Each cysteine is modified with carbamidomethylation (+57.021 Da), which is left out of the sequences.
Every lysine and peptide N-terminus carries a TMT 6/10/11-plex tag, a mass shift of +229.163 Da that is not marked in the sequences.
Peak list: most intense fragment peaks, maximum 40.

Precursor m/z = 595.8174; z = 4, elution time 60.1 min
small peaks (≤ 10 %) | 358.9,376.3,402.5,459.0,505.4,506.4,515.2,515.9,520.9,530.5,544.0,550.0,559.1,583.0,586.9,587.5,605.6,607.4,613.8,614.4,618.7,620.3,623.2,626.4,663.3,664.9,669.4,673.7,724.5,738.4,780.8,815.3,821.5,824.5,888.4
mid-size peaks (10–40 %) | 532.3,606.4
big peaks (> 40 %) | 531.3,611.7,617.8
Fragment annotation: 376.3 [y1], 505.4 [y2], 506.4 [y2 iso1], 531.3 [b3], 532.3 [b3 iso1], 606.4 [y3], 607.4 [y3 iso1], 617.8 [y13^3+]
Suggested sequence: DADPHFHHFLLSQTEK, very likely
Mods: only the fixed ones
Chemical formula: C103[13C]8H164N26[15N]2O30
Monoisotopic mass: 2379.2377 Da
Error: +1.2 ppm
Share of listed intensity explained: 58%
Bonds covered: 4 of 15
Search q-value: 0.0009
Organism: Homo sapiens
Order taken from the database: D1-D3, P4-Q13

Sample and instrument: The sample material stems from Homo sapiens. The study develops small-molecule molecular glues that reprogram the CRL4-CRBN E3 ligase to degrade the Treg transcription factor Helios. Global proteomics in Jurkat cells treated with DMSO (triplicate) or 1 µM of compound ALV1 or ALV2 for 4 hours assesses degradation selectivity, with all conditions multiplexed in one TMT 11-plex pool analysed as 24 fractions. The sample: run type: fraction series; strain: Jurkat; material: cells; health: T-cell acute lymphoblastic leukemia cell line; time: 4 hours; tmt channels: vehicle (DMSO) x3, ALV1 1 µM, ALV2 1 µM; fraction: 22. The protease used was trypsin. Run on Orbitrap Fusion Lumos, fragmented with CID. Fragments were measured at unit resolution, so match them within 0.5 m/z.